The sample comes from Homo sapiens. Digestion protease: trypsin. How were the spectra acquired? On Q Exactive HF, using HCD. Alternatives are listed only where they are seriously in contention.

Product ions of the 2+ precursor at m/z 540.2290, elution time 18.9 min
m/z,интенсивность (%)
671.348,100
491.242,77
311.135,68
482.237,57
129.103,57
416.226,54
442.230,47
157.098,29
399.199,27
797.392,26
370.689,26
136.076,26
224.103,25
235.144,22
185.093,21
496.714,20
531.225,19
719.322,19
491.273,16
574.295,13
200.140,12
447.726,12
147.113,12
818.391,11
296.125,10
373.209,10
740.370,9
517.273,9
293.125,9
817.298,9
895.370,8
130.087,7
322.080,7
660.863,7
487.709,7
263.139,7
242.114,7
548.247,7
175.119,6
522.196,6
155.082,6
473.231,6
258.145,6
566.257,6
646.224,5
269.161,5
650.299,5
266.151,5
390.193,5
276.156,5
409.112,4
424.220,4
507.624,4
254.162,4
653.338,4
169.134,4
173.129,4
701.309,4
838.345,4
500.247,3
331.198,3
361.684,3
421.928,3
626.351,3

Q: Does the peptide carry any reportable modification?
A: Yes, it bears phosphorylation on S4.

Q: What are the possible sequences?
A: SPGS[+79.9663]PGTPGSR
Reliability: firm

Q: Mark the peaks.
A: 175.119 (y1 +R), 416.226 (y4 +PGS), 517.273 (y5 +T), 574.295 (y6 +G), 671.348 (y7 +P), 838.345 (y8 +S[+79.9663]), 895.370 (y9 +G), 496.714 (y10^2 +P), 185.093 (b2 +SP), 242.114 (b3 +G), 409.112 (b4 +S[+79.9663]), 399.199 (y4-NH3), 500.247 (y5-NH3), 653.338 (y7-H2O), 740.370 (y8-H3PO4), 370.689 (y8-H3PO4^2), 797.392 (y9-H3PO4), 447.726 (y10-H3PO4^2), 487.709 (y10-H2O^2), 224.103 (b3-H2O), 311.135 (b4-H3PO4), 566.257 (b7-H3PO4), 646.224 (b7-H2O), 157.098 (a2), 491.242 (parent-H3PO4^2), 531.225 (parent-H2O^2), 155.082 (internal PG), 322.080 (internal PGS[+79.9663])

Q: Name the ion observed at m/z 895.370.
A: The identity of the m/z 895.370 peak is y9: the last 9 residues (GSPGTPGSR), charge 1+.

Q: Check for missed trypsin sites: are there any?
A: No.

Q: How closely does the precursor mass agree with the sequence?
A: From the calculated m/z, 540.2295, an error of -0.9 ppm follows.